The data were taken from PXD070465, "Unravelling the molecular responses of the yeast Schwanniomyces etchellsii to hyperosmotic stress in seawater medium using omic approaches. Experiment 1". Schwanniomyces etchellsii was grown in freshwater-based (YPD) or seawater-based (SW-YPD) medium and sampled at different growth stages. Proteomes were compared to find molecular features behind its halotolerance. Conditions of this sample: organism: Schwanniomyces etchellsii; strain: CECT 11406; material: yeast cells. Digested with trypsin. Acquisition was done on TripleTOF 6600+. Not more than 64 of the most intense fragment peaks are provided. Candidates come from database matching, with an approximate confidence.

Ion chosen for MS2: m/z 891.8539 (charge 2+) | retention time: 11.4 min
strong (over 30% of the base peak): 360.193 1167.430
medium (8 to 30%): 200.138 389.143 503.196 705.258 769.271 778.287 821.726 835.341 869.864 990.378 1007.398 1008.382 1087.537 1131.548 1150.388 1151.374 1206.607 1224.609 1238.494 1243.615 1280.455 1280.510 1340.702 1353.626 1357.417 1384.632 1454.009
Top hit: NIC[+57.0215]DIC[+57.0215]DGSGSEDGQR 0.90
PTMs: carbamidomethylation on C3 and carbamidomethylation on C6
Elemental formula: C66H107N23O31S2
Calculated monoisotopic mass: 1781.6945 Da
Intensity explained: 59%
Cleavages seen: 6 of 15
Order not shown by the fragments: N1-I2, C3-D4, D7-G8, S9-D13, G14-R16
Assigned peaks: 200.14 = a2 | 360.19 = y3 | 503.20 = b4 | 769.27 = y14-H2O(2+) | 778.29 = y14(2+) | 835.34 = y8 | 990.38 = y10-NH3 | 1007.40 = y10 | 1150.39 = y11-NH3 | 1167.43 = y11 | 1280.51 = y12